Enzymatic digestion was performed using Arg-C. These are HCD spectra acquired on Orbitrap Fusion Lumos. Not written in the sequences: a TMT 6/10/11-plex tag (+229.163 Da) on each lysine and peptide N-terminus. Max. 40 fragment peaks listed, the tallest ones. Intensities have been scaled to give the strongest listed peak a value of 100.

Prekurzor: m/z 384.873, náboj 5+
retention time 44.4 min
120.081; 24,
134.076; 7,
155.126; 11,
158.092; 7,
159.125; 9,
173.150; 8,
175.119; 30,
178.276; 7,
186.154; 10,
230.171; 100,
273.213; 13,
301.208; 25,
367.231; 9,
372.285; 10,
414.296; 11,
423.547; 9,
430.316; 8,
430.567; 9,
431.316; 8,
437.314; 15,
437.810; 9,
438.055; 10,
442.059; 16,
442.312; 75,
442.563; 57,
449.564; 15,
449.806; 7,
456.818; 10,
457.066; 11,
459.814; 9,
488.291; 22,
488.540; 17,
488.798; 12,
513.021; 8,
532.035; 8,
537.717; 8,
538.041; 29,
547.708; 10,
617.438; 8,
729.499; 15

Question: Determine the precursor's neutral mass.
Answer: The value is 1919.329 Da, the product of (m/z − 1.00728) and 5.

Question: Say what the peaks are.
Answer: 120.081 -> F immonium | 158.092 -> y1-NH3 | 175.119 -> y1 | 230.171 -> cleaved tag | 273.213 -> a1 | 301.208 -> b1 | 414.296 -> b2 | 459.814 -> b4 2+

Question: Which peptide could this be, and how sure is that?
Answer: ALKFIKKR
How sure: 95%

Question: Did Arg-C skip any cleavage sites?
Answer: It has none.

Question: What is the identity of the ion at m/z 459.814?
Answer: It is b4 2+ at m/z 459.814: the first 4 residues (ALKF), charge 2+.